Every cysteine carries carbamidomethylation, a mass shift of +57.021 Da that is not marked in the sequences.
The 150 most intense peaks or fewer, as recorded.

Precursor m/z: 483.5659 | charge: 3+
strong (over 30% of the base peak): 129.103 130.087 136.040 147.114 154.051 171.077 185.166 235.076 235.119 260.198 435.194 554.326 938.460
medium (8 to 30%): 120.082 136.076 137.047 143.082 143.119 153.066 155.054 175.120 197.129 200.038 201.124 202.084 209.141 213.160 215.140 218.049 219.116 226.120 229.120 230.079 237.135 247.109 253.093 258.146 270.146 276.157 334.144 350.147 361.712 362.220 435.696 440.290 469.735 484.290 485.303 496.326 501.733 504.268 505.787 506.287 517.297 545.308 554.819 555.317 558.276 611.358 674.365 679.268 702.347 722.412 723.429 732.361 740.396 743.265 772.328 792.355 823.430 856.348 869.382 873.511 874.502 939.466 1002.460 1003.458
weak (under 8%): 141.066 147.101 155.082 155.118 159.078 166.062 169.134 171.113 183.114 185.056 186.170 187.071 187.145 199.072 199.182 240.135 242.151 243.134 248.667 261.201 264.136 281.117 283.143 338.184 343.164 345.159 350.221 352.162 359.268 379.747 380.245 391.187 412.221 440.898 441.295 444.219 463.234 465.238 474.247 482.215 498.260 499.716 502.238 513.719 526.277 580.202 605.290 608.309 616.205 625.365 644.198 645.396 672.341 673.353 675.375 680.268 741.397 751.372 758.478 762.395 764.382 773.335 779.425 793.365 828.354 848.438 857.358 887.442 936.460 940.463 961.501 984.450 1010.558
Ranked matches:
* SM(ox)VIDM(ox)EDHVLK | 0.99
Modifications: oxidation on M2 and oxidation on M6
Precursor error: +4.9 ppm
Cleavages seen: 10 of 11
Observed mass: 1447.676 Da
Peaks accounted for:
mz,ion
129.103,y1-H2O
130.087,y1-NH3
147.114,y1
171.077,b2-CH4SO
235.076,b2
248.667,y4++
260.198,y2
261.201,y2 M+1
270.146,b3-CH4SO
334.144,b3
350.221,HVL internal
352.162,DHV internal
359.268,y3
412.221,y7-CH4SO++
444.219,y7++
469.735,y8-CH4SO++
496.326,y4
498.260,b5-CH4SO
501.733,y8++
502.238,y8++ M+1
526.277,y9-CH4SO++
558.276,y9++
611.358,y5
740.396,y6
741.397,y6 M+1
823.430,y7-CH4SO
938.460,y8-CH4SO
939.466,y8-CH4SO M+1
940.463,y8-CH4SO M+2
984.450,y8-H2O
1002.460,y8
1003.458,y8 M+1

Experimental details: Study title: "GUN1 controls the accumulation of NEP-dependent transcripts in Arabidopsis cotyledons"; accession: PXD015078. Organism(s): Arabidopsis thaliana. Experimental condition: strain: Col-0; genotype: wild type; material: seedlings (cotyledons); treatment: lincomycin; time: 6 days after sowing; extract: soluble protein fraction. The digesting enzyme was trypsin. Recorded on Q Exactive.